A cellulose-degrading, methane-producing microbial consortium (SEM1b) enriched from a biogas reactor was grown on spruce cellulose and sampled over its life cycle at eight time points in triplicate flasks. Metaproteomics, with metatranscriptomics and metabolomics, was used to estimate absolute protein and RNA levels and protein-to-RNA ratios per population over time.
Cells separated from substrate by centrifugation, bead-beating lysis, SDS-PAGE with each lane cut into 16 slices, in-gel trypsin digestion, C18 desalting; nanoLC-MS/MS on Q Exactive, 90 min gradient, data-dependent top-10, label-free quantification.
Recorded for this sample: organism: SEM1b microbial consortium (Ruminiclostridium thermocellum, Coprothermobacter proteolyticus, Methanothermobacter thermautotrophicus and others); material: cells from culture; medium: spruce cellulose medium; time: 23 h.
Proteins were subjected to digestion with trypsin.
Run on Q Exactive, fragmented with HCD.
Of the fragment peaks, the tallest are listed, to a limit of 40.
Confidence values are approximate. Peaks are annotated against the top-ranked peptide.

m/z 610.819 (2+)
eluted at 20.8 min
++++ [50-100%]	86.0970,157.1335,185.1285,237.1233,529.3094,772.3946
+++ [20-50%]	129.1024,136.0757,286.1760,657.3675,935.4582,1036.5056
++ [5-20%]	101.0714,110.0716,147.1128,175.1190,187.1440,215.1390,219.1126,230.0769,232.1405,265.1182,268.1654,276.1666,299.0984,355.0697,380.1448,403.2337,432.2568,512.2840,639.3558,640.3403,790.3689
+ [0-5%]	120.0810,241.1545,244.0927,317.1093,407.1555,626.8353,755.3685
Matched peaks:
86.0970,imm. L/I
101.0714,imm. Q
136.0757,imm. Y
157.1335,a2
175.1190,y1
185.1285,b2
187.1440,int. LT-CO
215.1390,int. LT
237.1233,int. TY-CO
244.0927,int. DQ
265.1182,int. TY
268.1654,b3-H2O
276.1666,y2
286.1760,b3
380.1448,int. TYD
407.1555,int. YDQ
432.2568,y4
512.2840,y5-NH3
529.3094,y5
639.3558,y6-H2O
640.3403,y6-NH3
657.3675,y6
755.3685,y7-NH3
772.3946,y7
935.4582,y8
1036.5056,y9
Putative peptide: ALTYDQPGVTR
How sure: firm, 99%
Formula: C53H85N15O18
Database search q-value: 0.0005
Protein: GTPase Der (engA, B5Y8P8)
Position in protein: 27-37
Species: Coprothermobacter proteolyticus
Order not shown by the fragments: A1-L2, G8-V9